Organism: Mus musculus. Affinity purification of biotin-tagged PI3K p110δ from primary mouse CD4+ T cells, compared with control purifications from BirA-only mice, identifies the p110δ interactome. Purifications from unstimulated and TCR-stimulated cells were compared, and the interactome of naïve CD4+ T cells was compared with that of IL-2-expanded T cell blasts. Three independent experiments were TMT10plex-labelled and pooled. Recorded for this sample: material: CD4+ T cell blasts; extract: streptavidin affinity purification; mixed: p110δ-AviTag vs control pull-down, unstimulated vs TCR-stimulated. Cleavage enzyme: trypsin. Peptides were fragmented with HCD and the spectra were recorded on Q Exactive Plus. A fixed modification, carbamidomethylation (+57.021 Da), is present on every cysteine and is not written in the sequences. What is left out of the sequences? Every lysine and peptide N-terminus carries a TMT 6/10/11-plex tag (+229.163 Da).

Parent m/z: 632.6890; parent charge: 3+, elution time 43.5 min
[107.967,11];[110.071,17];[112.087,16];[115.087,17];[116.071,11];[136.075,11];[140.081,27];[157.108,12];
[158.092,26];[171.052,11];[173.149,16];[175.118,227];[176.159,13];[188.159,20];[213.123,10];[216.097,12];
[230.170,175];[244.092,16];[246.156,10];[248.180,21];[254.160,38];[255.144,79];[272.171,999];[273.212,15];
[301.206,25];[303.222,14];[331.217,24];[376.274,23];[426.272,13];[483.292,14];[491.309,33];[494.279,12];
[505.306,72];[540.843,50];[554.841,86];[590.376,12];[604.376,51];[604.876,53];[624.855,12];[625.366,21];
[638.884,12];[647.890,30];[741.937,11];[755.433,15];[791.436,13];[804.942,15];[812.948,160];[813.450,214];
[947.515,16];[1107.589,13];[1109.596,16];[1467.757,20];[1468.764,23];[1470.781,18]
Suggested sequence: TYKGTVVSSQDPR (prob. 99%)
Monoisotopic mass: 1895.0518 Da; Precursor error: -3.5 ppm; Cleavages seen: 10 of 12; Protein: 28S rRNA (uridine-N(3))-methyltransferase (Spout1, Q3UHX9); Position in protein: 242-254; Taxon: Mus musculus; Order taken from the database: G4-T5, S9-Q10
Peak assignments:
- 112.087: imm R-NH3
- 136.075: imm Y
- 157.108: y1-H2O
- 158.092: y1-NH3
- 175.118: y1
- 216.097: int(SQ)
- 230.170: intact tag
- 244.092: int(QD)
- 254.160: y2-H2O
- 255.144: y2-NH3
- 272.171: y2
- 303.222: a1
- 331.217: b1
- 426.272: b3++
- 494.279: b2
- 505.306: b5++
- 554.841: b6++
- 604.376: b7++
- 604.876: b7++ 13C
- 638.884: b8-H2O++
- 647.890: b8++
- 755.433: b10++
- 812.948: b11++
- 813.450: b11++ 13C